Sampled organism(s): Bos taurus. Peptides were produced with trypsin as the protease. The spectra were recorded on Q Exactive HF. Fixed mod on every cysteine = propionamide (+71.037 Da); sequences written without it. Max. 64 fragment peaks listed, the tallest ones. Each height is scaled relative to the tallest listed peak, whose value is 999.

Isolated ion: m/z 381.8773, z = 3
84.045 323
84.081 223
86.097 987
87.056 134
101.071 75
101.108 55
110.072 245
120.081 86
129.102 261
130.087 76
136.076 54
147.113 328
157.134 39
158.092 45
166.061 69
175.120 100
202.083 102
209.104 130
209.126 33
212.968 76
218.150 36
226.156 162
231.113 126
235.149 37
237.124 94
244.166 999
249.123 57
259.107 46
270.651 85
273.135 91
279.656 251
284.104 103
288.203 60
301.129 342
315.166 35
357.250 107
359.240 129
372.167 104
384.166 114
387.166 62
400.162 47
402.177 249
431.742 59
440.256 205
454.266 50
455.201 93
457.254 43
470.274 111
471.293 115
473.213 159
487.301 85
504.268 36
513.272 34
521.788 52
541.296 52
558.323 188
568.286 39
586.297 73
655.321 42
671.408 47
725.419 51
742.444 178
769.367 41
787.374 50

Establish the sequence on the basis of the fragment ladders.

From precursor m/z 381.8773 and charge 3+, the neutral mass comes to 1142.610 Da.

y series (read from the C-terminus; start 19.018, water plus a proton):
y1 147.113: +128.095 = K
y2 244.166: +97.053 = P
y3 357.250: +113.084 = L/I
y4 471.293: +114.043 = N
y5 558.323: +87.030 = S
y6 671.408: +113.085 = L/I
y7 742.444: +71.036 = A
MH+ - last y ion: 401.17 = an unassigned stretch

b ions, from the N-terminus, starting at a proton (1.007):
b(n) 402.177: +401.170 = an unassigned stretch
b(n) 473.213: +71.036 = A
b(n) 586.297: +113.084 = L/I
b(n) 787.374: +201.077 = maybe N + S; order not shown
Between the last b ion and the whole peptide (MH+ - H2O): 338.23 = an unassigned stretch

That gives [401.170]ALSNLPK; these steps do not settle the rest. L stands for leucine or isoleucine, which have the same mass.

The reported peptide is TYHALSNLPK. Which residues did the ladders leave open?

The gap of 401.170 is TYH, calculated 401.170.
The whole peptide comes to 1142.608 Da, against 1142.610 measured.

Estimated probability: 99%
Assignments: 84.08 is immonium K-NH3, 86.10 is immonium L/I, 87.06 is immonium N, 101.11 is immonium K, 110.07 is immonium H, 129.10 is y1-H2O, 130.09 is y1-NH3, 136.08 is immonium Y, 147.11 is y1, 202.08 is SN internal, 209.10 is HA internal, 226.16 is y2-H2O, 237.12 is a2, 244.17 is y2, 273.14 is YH-CO internal, 301.13 is YH internal, 315.17 is LSN internal, 357.25 is y3, 372.17 is YHA internal, 384.17 is b3-H2O, 402.18 is b3, 431.74 is y8-NH3^2+, 440.26 is y8^2+, 454.27 is y4-NH3, 455.20 is b4-H2O, 471.29 is y4, 473.21 is b4, 513.27 is y9-NH3^2+, 521.79 is y9^2+, 541.30 is y5-NH3, 558.32 is y5, 568.29 is b5-H2O, 586.30 is b5, 655.32 is b6-H2O, 671.41 is y6, 725.42 is y7-NH3, 742.44 is y7, 769.37 is b7-H2O, 787.37 is b7